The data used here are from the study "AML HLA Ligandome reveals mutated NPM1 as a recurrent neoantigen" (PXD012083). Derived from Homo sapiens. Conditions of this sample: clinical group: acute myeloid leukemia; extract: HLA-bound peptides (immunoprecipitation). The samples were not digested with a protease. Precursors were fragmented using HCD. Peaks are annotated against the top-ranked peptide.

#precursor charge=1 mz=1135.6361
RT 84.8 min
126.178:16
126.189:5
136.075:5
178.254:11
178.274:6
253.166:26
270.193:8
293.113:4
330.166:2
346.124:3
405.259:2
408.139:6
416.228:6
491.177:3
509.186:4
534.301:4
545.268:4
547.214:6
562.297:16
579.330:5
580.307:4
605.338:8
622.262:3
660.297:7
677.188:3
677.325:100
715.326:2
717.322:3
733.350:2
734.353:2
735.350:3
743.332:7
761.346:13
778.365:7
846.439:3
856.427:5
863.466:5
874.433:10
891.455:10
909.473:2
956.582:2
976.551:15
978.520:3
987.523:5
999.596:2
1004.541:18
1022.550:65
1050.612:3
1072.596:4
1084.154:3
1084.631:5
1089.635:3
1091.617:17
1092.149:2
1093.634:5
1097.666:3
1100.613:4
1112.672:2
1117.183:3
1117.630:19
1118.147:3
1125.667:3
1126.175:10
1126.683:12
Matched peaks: y8 at 1022.550; b2 +LR at 270.193; b4 +YE at 562.297; b5 +D at 677.325; b6 +T at 778.365; b7 +L at 891.455; b8 +L at 1004.541; b4-17 at 545.268; b5-17 at 660.297; b6-17 at 761.346; b7-17 at 874.433; b8-17 at 987.523; a3 at 405.259; a4 at 534.301; a7 at 863.466; a8 at 976.551; p-18 at 1117.630; YE internal at 293.113; DTL internal at 330.166; EDT internal at 346.124; YED internal at 408.139; YEDT internal at 509.186; immonium Y at 136.075
Best hit: LRYEDTLLL - 0.99
Formula: C52H86N12O16; Monoisotopic mass: 1134.6285 Da; Matched intensity: 60%; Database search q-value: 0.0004; Protein: Thioredoxin-interacting protein (TXNIP, Q9H3M7); Residues: 70-78; Taxon: Homo sapiens; Observed mass: 1134.629 Da